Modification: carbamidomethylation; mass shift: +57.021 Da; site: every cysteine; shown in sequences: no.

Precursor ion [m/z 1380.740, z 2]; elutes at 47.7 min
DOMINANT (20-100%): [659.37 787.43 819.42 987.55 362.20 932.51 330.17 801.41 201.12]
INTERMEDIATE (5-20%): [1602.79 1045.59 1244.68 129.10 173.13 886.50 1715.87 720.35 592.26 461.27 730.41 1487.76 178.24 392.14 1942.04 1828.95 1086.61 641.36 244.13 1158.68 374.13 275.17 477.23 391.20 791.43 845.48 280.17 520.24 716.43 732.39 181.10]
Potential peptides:
#1 TVEFDKVLLLDNEGTVTVGAPTVSGAK | confident, 99%
Mods: none
Molecular formula: C122H202N30O42
Share of listed intensity explained: 94%
Bond coverage: 20 of 26
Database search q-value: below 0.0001
Source protein: Large ribosomal subunit protein bL21 (rplU, A0A0T7ANU1)
Organism: Prevotella intermedia
Observed mass: 2759.465 Da
What each peak is:
y3	275.17
y4	362.20
y5	461.27
y7	659.37
y8	730.41
y9	787.43
y10	886.50
y11	987.55
y12	1086.61
y14	1244.68
y16	1487.76
y17	1602.79
y18	1715.87
y19	1828.95
y20	1942.04
b2	201.12
b3	330.17
b4	477.23
b5	592.26
b6	720.35
b7	819.42
b8	932.51
b9	1045.59
b10	1158.68
y1-H2O	129.10
y7-H2O	641.36
b7-H2O	801.41
a2	173.13
a7	791.43
internal DK	244.13
internal EFD-H2O	374.13
internal FDK	391.20
internal EFD	392.14
internal EFDK	520.24

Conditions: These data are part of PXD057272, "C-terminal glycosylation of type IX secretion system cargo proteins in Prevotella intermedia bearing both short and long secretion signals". organism=Prevotella intermedia ATCC 25611 = DSM 20706. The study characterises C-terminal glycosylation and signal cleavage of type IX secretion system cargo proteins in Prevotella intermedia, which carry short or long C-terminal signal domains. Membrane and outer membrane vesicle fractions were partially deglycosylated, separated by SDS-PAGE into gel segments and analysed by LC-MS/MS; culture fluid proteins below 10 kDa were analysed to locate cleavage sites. Anaerobic culture 24 h; membrane, vesicle and culture fluid fractions; partial TFMS deglycosylation; SDS-PAGE into 12 gel segments, in-gel trypsin digestion; nanoLC-MS/MS on Orbitrap Fusion Lumos with FAIMS (-25/-45 V), HCD and targeted CID. Experimental condition: strain: ATCC 25611; medium: brain-heart infusion and tryptic soy broth with hemin, vitamin K and cysteine; time: 24 h growth. Proteins were cut into peptides with trypsin. The measurements were made on Orbitrap Fusion Lumos.